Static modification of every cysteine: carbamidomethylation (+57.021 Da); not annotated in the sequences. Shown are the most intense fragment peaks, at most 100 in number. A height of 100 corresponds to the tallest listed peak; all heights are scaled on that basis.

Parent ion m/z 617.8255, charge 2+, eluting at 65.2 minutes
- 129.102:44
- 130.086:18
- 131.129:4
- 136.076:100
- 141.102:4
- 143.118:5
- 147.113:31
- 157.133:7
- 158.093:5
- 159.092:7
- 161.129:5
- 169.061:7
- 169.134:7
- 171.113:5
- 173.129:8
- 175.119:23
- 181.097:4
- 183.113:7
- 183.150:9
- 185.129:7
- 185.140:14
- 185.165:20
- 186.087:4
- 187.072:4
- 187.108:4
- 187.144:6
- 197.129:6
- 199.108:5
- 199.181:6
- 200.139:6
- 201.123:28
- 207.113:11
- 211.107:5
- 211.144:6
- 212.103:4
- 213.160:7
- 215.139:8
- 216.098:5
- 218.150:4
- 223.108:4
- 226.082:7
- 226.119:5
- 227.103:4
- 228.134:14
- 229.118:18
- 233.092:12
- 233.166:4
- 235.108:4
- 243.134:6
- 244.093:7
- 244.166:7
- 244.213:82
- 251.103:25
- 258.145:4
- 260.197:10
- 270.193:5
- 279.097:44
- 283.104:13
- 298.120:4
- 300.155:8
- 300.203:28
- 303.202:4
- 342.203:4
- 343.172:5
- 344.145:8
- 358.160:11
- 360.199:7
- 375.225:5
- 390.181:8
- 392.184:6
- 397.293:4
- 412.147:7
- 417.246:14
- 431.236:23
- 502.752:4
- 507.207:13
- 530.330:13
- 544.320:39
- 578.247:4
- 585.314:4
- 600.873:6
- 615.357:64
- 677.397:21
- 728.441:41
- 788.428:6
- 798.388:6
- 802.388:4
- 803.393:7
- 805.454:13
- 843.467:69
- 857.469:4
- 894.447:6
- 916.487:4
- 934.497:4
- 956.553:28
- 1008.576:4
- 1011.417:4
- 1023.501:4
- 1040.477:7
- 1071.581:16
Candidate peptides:
- YDIDLALANAR - 99%
Precursor error: +0.9 ppm
Matched intensity: 47%
Bond coverage: 9 of 10
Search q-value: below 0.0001
Species: Entamoeba histolytica
Observed mass: 1233.636 Da
Order not fixed by the main ion series: N9-A10
Marked peaks: [(175.119, "y1"), (360.199, "y3"), (431.236, "y4"), (544.320, "y5"), (615.357, "y6"), (728.441, "y7"), (843.467, "y8"), (956.553, "y9"), (1071.581, "y10"), (279.097, "b2"), (392.184, "b3"), (507.207, "b4"), (158.093, "y1-NH3"), (343.172, "y3-NH3"), (251.103, "a2"), (157.133, "internal LA-CO"), (185.129, "internal LA"), (186.087, "internal AN"), (201.123, "internal DI-CO"), (229.118, "internal DI"), (300.155, "internal DLA"), (342.203, "internal IDL"), (344.145, "internal DID"), (136.076, "imm(Y)")]

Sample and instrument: The sample was sourced from Entamoeba histolytica HM-1:IMSS. Sample details: strain: HM-1:IMSS; material: trophozoites; genotype: HA-EhRacM overexpression; treatment: DSP crosslinking; medium: BIS medium; extract: anti-HA co-immunoprecipitation eluate. The digesting enzyme was trypsin. Acquisition was done on Orbitrap Fusion Lumos.